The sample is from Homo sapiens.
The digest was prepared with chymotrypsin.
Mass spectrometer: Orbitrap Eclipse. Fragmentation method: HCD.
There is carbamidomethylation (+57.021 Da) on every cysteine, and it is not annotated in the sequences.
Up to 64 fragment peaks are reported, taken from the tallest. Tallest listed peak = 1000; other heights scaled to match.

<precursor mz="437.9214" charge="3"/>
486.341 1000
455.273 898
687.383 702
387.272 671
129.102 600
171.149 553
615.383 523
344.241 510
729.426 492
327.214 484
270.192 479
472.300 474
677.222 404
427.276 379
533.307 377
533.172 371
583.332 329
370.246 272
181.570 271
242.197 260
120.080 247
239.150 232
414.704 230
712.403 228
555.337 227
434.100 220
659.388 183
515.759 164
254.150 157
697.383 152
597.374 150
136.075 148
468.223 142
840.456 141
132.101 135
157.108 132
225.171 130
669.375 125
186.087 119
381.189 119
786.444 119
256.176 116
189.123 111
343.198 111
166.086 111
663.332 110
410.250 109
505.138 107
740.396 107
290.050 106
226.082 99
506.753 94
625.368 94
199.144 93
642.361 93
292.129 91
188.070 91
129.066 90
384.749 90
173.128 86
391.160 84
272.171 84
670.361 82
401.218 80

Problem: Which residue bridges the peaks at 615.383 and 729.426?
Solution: The observed gap, 114.043, agrees with the residue mass of asparagine (N), 114.043.

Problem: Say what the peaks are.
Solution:
- 132.101: y1 +L
- 387.272: y3 +RV
- 486.341: y4 +V
- 615.383: y5 +E
- 729.426: y6 +N
- 270.192: b2 +RI
- 327.214: b3 +G
- 455.273: b4 +Q
- 583.332: b5 +Q
- 370.246: y3-NH3
- 597.374: y5-H2O
- 712.403: y6-NH3
- 840.456: y7-NH3
- 242.197: a2
- 427.276: a4
- 555.337: a5

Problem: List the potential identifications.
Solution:
  RIGQQNEVRVL (confidence 99%)

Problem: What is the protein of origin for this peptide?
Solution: SWI/SNF-related matrix-associated actin-dependent regulator of chromatin subfamily A member 2 (SMARCA2, P51531), residues 1162 to 1172; it is shared, with other genes numbering 1.

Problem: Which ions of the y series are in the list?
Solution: y1, y3, y4, y5 and y6.